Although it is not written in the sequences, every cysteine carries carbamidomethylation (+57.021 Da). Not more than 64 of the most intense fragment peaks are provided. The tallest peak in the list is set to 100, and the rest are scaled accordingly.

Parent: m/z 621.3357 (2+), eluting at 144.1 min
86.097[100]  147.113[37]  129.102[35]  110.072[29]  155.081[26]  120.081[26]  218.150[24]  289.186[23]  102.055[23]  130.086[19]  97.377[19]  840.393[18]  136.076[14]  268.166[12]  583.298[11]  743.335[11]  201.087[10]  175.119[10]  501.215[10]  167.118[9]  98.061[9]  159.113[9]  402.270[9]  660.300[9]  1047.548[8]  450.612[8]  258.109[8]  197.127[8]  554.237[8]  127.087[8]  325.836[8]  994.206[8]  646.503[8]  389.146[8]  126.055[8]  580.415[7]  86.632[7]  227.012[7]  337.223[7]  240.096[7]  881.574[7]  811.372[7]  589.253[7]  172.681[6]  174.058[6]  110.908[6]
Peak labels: 147.11: y1, 218.15: y2, 289.19: y3, 402.27: y4, 1047.55: y10, 840.39: b8, 129.10: y1-H2O, 130.09: y1-NH3, 167.12: a2, 268.17: PGL internal, 389.15: MEQ internal, 86.10: Imm-L/I, 102.06: Imm-E
Putative IDs: {"PPGLSMEQLAAK": 0.99}
Elemental formula: C54H92N14O17S
Theoretical neutral mass: 1240.6486 Da
Mass error: +6.7 ppm
Backbone bonds with an ion: 5 of 11
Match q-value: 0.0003
Precursor neutral mass: 1240.657 Da

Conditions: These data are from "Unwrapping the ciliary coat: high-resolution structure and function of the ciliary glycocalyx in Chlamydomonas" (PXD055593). Taxonomy: Chlamydomonas reinhardtii. Sample conditions: strain: M32; genotype: wild type; material: isolated cilia. Digestion of the proteins employed trypsin. The fragmentation method was HCD, and the measurements were made on Q Exactive HF.